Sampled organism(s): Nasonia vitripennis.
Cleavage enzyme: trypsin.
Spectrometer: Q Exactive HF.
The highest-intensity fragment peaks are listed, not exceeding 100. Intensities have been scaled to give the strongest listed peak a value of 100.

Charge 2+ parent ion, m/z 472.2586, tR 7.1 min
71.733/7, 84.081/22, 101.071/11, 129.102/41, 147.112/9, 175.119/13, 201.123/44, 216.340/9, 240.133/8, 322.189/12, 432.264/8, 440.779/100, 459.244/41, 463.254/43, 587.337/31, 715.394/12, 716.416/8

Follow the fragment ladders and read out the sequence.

Converting the precursor at m/z 472.2586 (2+) to neutral mass gives 942.503 Da.

The y series is read from the C-terminus and starts from water plus a proton (19.018):
y1 175.119: +156.101 = R
y2 322.189: +147.070 = F
y3 459.244: +137.055 = H
y4 587.337: +128.093 = K
y5 715.394: +128.057 = Q
MH+ minus the last y ion: 228.12 = possibly D + L/I, or E + V (order not shown)

Together the steps give <228.12>QKHFR, with each open stretch written as its mass.

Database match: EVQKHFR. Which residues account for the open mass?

The gap of 228.12 is EV, calculated 228.111.
The peptide's calculated mass is 942.504 Da.

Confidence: 99%
Labelled peaks:
201.123 a_2
463.254 prec-H2O^2+
459.244 y_3
587.337 y_4
84.081 immonium K-NH3
175.119 y_1
322.189 y_2
715.394 y_5
101.071 immonium Q